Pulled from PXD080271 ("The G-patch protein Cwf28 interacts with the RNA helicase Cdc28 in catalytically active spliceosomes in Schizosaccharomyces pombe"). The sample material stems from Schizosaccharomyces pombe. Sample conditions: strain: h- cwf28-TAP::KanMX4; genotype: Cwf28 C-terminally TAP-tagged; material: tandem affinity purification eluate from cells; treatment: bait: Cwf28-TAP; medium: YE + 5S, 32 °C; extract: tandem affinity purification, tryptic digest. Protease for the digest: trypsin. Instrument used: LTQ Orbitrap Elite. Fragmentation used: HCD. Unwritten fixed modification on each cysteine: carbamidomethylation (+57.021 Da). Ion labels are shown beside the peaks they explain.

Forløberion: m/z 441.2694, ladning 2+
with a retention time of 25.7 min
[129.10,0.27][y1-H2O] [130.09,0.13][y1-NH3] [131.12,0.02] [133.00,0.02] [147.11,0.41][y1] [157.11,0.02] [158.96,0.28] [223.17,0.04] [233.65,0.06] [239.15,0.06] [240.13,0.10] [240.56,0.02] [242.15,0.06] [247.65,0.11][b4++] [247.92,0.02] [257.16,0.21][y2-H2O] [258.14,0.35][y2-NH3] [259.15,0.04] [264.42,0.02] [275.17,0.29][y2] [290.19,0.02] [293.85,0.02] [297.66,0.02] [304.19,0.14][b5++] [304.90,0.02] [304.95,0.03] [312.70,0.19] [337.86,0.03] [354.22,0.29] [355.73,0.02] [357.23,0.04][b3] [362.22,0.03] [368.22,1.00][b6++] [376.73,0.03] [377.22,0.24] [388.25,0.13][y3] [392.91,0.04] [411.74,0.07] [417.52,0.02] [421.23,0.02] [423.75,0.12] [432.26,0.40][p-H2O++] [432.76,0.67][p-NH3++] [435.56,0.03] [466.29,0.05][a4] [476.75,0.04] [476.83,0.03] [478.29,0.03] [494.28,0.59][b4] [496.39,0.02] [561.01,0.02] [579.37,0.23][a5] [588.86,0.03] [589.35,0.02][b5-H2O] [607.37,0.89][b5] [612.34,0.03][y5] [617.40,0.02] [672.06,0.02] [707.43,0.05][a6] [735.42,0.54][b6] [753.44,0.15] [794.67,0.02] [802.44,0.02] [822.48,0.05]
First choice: RLSHLQK 98%
Mods: none | Formula: C38H68N14O10 | Precursor mass error: -0.0 ppm | Explained intensity: 73% | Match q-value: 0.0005 | Taxon: Schizosaccharomyces pombe | Order not fixed by the main ion series: R1-L2